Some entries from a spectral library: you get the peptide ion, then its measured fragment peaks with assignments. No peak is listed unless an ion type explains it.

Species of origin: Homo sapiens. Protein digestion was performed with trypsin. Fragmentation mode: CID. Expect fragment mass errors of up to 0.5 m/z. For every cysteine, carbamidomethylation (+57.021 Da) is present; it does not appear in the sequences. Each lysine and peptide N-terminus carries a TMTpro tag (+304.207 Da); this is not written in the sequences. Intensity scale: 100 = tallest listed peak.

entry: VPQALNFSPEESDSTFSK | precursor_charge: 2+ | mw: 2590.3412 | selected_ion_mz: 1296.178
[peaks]
376.40 ... 9 (a1)
404.42 ... 63 (b1)
405.37 ... 7 (b1 13C)
451.51 ... 8 (y1)
538.48 ... 16 (y2)
629.61 ... 15 (b3)
672.58 ... 7 (a4)
685.57 ... 13 (y3)
700.55 ... 15 (b4)
701.66 ... 6 (b4 13C)
786.60 ... 11 (y4)
813.74 ... 23 (b5)
814.87 ... 11 (b5 13C)
873.64 ... 57 (y5)
874.64 ... 24 (y5 13C)
927.73 ... 20 (b6)
928.71 ... 14 (b6 13C)
988.82 ... 17 (y6)
1074.83 ... 46 (b7)
1075.79 ... 62 (y7)
1076.90 ... 20 (y7 13C)
1144.76 ... 18 (b8-NH3)
1161.92 ... 56 (b8)
1162.97 ... 36 (b8 13C)
1204.97 ... 22 (y8)
1205.93 ... 11 (y8 13C)
1315.92 ... 10 (y9-H2O)
1388.14 ... 11 (b10)
1412.97 ... 8 (y10-H2O)
1430.99 ... 100 (y10)
1431.98 ... 74 (y10 13C)
1517.13 ... 21 (b11)
1518.09 ... 77 (y11)
1519.04 ... 66 (y11 13C)
1604.26 ... 7 (b12)
1665.11 ... 19 (y12)
1666.21 ... 22 (y12 13C)
1719.09 ... 28 (b13)
1779.17 ... 36 (y13)
1780.13 ... 42 (y13 13C)
1892.24 ... 9 (y14)
Confidence: 99%